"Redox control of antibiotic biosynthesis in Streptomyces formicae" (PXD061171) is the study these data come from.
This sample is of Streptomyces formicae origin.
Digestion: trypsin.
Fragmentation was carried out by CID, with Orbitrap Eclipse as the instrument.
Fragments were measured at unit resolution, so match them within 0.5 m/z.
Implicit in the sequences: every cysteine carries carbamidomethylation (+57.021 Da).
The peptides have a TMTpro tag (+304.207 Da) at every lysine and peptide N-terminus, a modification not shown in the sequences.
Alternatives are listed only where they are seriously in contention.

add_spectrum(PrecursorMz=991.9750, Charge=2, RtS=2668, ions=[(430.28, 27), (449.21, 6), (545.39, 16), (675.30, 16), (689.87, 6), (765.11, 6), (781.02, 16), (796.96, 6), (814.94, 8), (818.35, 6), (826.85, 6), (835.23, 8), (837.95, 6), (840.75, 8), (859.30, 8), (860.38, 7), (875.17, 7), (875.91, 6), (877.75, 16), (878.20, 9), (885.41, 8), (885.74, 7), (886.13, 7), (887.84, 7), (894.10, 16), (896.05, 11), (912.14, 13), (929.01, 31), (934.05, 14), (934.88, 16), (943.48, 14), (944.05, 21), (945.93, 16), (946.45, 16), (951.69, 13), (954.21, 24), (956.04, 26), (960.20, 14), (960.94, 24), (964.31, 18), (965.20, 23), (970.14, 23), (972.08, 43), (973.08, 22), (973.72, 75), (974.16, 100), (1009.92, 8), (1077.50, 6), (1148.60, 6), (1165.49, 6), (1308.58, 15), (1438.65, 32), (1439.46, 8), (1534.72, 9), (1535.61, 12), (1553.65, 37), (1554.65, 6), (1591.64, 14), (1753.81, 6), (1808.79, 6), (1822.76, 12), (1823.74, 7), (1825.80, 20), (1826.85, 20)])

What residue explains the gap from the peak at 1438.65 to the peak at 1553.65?
A difference of 115.00 is observed; it matches aspartate (D), residue mass 115.03.

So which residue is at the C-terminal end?
R (arginine).

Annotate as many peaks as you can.
1553.65: b13
1438.65: b12
430.28: y4
545.39: y5
675.30: b4
1308.58: y13
1591.64: y16
1535.61: b13-18
1534.72: y15
1439.46: b12 iso1
1148.60: y12
1077.50: y11
1554.65: b13 iso1
818.35: y8
449.21: b2
1808.79: b16
1165.49: b9

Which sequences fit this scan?
SGPECATGTTGDDGVVR
Match confidence: high, 99%

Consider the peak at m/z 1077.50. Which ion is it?
Peak at m/z 1077.50, assigned y11: the last 11 residues (TGTTGDDGVVR), charge 1+.

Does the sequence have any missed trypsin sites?
It has none.

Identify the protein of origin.
Internalin, putative (KY5_4149, A0A291QCE8), residues 2293 to 2309.